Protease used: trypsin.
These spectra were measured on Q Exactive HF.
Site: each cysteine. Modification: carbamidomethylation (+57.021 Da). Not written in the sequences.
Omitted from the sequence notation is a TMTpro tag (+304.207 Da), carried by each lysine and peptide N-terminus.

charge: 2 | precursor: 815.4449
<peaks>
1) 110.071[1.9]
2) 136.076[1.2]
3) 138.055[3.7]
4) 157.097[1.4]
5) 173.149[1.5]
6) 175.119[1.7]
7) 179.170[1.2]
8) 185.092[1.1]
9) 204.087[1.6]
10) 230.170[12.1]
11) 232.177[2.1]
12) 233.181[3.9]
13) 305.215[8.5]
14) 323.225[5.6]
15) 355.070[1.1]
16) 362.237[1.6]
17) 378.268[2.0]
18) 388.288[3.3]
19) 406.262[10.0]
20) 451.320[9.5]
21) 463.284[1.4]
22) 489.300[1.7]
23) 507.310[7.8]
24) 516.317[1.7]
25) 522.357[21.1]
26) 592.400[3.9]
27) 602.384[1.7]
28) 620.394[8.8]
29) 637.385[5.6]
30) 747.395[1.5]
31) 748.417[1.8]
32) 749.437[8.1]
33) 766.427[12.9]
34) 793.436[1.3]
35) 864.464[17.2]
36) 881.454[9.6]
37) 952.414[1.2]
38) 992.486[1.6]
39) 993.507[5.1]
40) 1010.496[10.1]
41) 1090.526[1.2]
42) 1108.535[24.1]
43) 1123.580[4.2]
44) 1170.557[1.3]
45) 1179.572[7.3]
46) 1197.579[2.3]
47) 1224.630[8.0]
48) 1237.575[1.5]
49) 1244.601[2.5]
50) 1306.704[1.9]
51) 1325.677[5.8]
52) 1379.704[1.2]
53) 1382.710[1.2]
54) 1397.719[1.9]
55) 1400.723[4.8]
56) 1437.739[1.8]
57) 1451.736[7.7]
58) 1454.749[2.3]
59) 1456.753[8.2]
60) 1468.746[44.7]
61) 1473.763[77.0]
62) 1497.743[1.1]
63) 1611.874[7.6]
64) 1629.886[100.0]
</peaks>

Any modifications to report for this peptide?
No modifications to list.

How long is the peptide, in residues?
It contains 9 residues.

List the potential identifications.
TTIEDEDAK [99%]

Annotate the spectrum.
305.22 is tag ion | 378.27 is a1 | 406.26 is b1 | 451.32 is y1 | 489.30 is b2-H2O | 507.31 is b2 | 522.36 is y2 | 592.40 is a3 | 602.38 is b3-H2O | 620.39 is b3 | 637.39 is y3 | 748.42 is y4-H2O | 749.44 is b4 | 766.43 is y4 | 864.46 is b5 | 881.45 is y5 | 992.49 is y6-H2O | 993.51 is b6 | 1010.50 is y6 | 1090.53 is b7-H2O | 1108.54 is b7 | 1123.58 is y7 | 1179.57 is b8 | 1224.63 is y8 | 1629.89 is precursor